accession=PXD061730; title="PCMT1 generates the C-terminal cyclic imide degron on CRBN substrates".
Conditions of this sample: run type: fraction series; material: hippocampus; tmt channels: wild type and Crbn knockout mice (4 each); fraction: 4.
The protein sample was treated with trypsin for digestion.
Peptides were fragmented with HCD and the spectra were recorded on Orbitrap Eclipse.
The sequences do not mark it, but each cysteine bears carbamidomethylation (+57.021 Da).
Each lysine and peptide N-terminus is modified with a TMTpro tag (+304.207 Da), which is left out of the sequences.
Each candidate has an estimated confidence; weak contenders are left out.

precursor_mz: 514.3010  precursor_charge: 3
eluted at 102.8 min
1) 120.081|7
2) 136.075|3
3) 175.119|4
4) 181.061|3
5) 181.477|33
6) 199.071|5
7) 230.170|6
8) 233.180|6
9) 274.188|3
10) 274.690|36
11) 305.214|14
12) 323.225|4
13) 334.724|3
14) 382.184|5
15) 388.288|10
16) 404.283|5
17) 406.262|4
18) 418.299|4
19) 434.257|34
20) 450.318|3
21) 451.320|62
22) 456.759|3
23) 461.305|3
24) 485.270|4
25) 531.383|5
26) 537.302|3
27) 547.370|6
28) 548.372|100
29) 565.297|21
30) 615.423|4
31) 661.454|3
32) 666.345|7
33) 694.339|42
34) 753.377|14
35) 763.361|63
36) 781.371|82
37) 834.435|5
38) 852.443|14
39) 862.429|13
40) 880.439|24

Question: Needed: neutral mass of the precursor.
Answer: Take the m/z, subtract 1.00728, multiply what remains by 3, and you get 1539.881 Da.

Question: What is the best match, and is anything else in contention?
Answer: EMESVIPK [0.99]

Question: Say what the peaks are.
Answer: 451.320 is y1; 548.372 is y2; 274.690 is y2++; 661.454 is y3; 434.257 is b1; 565.297 is b2; 694.339 is b3; 781.371 is b4; 880.439 is b5; 763.361 is b4-H2O; 862.429 is b5-H2O; 406.262 is a1; 537.302 is a2; 666.345 is a3; 753.377 is a4; 852.443 is a5; 305.214 is tag ion